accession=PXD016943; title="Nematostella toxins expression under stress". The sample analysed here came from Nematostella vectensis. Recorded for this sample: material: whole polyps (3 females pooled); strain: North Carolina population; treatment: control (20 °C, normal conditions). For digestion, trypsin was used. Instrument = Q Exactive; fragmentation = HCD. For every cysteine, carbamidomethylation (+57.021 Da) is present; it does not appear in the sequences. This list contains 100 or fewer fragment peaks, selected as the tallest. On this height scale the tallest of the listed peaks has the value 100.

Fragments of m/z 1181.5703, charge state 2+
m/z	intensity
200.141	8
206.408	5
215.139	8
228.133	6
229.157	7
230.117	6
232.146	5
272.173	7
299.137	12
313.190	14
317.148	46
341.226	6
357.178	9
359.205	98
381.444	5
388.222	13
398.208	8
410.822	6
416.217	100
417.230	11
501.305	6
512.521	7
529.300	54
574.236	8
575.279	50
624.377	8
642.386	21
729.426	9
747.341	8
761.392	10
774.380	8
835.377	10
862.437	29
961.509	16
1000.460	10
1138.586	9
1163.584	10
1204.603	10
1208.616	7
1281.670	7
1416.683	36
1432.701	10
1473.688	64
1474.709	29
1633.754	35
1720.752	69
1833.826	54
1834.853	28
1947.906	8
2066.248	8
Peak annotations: 359.205 (y3 +PSR), 575.279 (y5 +SE), 761.392 (y7 +SV), 862.437 (y8 +T), 961.509 (y9 +V), 1204.603 (y11 +NE), 1416.683 (y13 +PD), 1473.688 (y14 +G), 1633.754 (y15 +C), 1720.752 (y16 +S), 1833.826 (y17 +L), 317.148 (b3 +STQ), 416.217 (b4 +V), 529.300 (b5 +I), 642.386 (b6 +L), 729.426 (b7 +S), 299.137 (b3-H2O), 398.208 (b4-H2O), 624.377 (b6-H2O), 388.222 (a4), 501.305 (a5), 200.141 (int QV-CO), 228.133 (int QV), 230.117 (int TQ)
Possible peptides:
  STQVILSCGPDNEVTSVSEPSR (near certain)
PTMs: only the fixed ones
Precursor mass error: +6.0 ppm
Matched intensity: 76%
Cleavages seen: 13 of 21
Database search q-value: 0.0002
Protein match: Glucosidase 2 subunit beta (NEMVEDRAFT_v1g245724, A7SJQ2)
Order not shown by the fragments: S1-Q3, P10-D11, N12-E13, S16-V17, S18-E19, P20-R22